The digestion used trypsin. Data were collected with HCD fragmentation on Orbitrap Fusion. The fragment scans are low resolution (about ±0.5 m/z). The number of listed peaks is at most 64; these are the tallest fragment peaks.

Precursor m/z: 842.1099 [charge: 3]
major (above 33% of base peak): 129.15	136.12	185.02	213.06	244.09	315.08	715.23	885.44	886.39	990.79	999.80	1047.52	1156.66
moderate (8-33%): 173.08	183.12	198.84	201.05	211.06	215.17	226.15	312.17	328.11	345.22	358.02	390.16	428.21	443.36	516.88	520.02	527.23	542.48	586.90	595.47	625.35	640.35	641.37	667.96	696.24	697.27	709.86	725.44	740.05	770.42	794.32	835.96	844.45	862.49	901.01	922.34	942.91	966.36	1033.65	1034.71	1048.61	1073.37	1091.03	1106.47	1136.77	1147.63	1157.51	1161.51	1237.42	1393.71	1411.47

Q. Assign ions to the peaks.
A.
ion	m/z
y3 +KSR	390.16
y6 +PDI	715.23
y7 +F	862.49
y9 +GQ	1047.52
y13^2	770.42
y14^2 +M	835.96
y15^2 +T	886.39
y16^2 +L	942.91
y17^2 +L	999.80
y20^2 +DQA	1156.66
b2 +LV	213.06
b3 +D	328.11
b5 +QA	527.23
b6 +L	640.35
y7-H2O	844.45
y20-H2O^2	1147.63
a2	185.02
a7	725.44
a4 or b8^2	428.21
y8 or y17-H2O^2	990.79
imm Y	136.12
y9+i	1048.61

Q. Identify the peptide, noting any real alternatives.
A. LVDQALLTMDTYLGQFPDIKSR
Conf.: 0.99